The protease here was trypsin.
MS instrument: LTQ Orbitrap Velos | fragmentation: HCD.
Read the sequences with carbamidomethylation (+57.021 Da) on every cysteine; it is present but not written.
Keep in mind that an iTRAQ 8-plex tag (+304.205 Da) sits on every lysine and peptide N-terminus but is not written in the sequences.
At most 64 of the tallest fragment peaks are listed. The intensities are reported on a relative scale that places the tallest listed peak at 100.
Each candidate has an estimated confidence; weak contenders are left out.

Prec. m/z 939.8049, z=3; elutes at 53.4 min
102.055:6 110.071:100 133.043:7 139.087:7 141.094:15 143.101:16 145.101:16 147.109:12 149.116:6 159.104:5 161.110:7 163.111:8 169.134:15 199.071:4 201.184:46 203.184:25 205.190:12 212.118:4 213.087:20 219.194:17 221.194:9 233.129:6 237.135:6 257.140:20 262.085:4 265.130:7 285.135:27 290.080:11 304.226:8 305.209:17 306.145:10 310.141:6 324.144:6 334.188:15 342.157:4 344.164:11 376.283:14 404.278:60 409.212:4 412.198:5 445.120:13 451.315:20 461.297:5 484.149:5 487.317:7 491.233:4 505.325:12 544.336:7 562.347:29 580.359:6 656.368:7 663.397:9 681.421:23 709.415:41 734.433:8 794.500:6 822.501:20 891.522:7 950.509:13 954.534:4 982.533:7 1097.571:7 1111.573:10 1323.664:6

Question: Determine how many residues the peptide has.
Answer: 19 residues.

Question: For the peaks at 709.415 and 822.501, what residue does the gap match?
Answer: A difference of 113.086 is observed; it matches leucine or isoleucine (L/I), residue mass 113.084.

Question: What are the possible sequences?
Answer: VTGFLCEPDPVHFSEAM[Oxidation]EK - 99%

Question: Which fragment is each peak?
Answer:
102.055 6 Imm-E
110.071 100 Imm-H
133.043 7 Imm-C(cam)
139.087 7 none
141.094 15 none
143.101 16 none
145.101 16 none
147.109 12 none
149.116 6 none
159.104 5 none
161.110 7 none
163.111 8 none
169.134 15 none
199.071 4 none
201.184 46 none
203.184 25 none
205.190 12 none
212.118 4 none
213.087 20 none
219.194 17 none
221.194 9 none
233.129 6 none
237.135 6 none
257.140 20 none
262.085 4 none
265.130 7 none
285.135 27 none
290.080 11 none
304.226 8 none
305.209 17 tag ion
306.145 10 internal-TGF
310.141 6 internal-PDP
324.144 6 none
334.188 15 internal-PVH
342.157 4 none
344.164 11 none
376.283 14 a1
404.278 60 b1
409.212 4 internal-PDPV
412.198 5 none
445.120 13 none
451.315 20 y1
461.297 5 none
484.149 5 none
487.317 7 b2-H2O
491.233 4 none
505.325 12 b2
544.336 7 b3-H2O
562.347 29 b3
580.359 6 y2
656.368 7 none
663.397 9 y3-CH4SO
681.421 23 a4
709.415 41 b4
734.433 8 y4-CH4SO
794.500 6 a5
822.501 20 b5
891.522 7 none
950.509 13 y6-CH4SO
954.534 4 a6
982.533 7 b6
1097.571 7 y7-CH4SO
1111.573 10 b7
1323.664 6 b9

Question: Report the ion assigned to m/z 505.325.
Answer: At m/z 505.325 the ion is b2, which denotes the first 2 residues (VT), charge 1+.

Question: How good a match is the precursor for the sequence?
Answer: Using the theoretical m/z of 939.8064, one obtains an error of -1.6 ppm.

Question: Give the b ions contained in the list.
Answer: b1, b2, b3, b4, b5, b6, b7 and b9.